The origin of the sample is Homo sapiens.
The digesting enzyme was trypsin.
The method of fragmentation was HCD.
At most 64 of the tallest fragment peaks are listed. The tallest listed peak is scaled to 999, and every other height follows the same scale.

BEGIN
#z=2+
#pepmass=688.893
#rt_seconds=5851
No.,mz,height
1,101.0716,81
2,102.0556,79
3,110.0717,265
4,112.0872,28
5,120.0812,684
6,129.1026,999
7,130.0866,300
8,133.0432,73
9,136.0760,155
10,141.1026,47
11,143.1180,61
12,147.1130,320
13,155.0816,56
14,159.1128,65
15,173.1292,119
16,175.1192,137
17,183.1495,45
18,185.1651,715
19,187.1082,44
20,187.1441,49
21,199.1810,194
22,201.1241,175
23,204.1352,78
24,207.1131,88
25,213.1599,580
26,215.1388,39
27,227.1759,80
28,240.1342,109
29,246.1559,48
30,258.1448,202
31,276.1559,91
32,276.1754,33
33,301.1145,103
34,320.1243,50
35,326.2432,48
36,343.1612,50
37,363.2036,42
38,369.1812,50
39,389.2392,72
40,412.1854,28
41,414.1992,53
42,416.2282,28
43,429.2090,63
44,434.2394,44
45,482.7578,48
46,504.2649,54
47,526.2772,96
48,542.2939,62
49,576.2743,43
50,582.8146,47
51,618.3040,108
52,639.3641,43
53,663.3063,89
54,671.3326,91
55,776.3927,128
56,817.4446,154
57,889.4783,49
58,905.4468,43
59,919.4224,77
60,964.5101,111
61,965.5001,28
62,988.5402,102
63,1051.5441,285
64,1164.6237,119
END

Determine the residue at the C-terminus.
That is lysine (K).

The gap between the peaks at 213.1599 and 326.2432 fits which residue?
That is a gap of 113.0833, so it matches leucine or isoleucine (L/I) (residue mass 113.0841).

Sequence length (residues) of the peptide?
12 residues long.

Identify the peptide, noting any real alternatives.
VLISFKANDIEK [99%]

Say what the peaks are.
ion	m/z
imm(E)	102.0556
imm(F)	120.0812
y1-H2O	129.1026
y1-NH3	130.0866
y1	147.1130
int IS-CO	173.1292
a2	185.1651
int LI-CO	199.1810
int IS	201.1241
b2	213.1599
int LI	227.1759
y2-H2O	258.1448
y2	276.1559
int AND	301.1145
b3	326.2432
int NDI	343.1612
int SFK	363.2036
y3	389.2392
int ANDI	414.1992
int KAND	429.2090
int SFKA	434.2394
y8++	482.7578
y4	504.2649
y9++	526.2772
y10++	582.8146
y5	618.3040
y11++	639.3641
y6-H2O	671.3326
y7	817.4446
y8	964.5101
b9	988.5402
y9	1051.5441
y10	1164.6237

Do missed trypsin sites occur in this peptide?
1, located after K6.